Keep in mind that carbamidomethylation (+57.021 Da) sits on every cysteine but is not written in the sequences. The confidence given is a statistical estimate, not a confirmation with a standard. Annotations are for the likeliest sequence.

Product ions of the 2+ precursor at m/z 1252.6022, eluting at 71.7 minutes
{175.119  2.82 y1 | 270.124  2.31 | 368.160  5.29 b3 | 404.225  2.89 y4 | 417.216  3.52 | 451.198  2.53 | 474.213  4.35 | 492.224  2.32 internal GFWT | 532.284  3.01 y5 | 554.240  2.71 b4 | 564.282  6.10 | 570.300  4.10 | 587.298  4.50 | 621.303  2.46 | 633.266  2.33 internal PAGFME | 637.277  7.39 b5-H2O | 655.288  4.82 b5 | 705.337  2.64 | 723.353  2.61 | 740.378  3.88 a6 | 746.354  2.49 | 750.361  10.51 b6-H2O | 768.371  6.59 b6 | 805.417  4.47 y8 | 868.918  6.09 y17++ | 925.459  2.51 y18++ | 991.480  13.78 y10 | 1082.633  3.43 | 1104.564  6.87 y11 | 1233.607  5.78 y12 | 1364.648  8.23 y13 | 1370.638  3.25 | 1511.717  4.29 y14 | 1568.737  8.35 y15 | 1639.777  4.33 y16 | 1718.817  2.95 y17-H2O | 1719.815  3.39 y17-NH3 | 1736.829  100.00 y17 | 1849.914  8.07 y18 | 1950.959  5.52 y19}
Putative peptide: YGFWTLPAGFMEIGETTAQAASR
Posterior probability: 99%
Alternative assignments: none close
Calculated mass: 2503.1842 Da | Bonds covered: 15 of 22 | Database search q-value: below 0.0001 | Organism: Cupriavidus necator

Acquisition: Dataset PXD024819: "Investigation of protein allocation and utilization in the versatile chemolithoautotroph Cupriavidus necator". This one is from Cupriavidus necator H16. Sample conditions: strain: H16 (DSM 428); genome: GCA_000009285.2; material: whole cells; setting: chemostat steady state; medium: minimal medium, ammonium limitation (fructose carbon source); dilution rate: 0.20 per hour. Peptides were generated by digestion with trypsin. Run on Q Exactive HF, fragmented with HCD.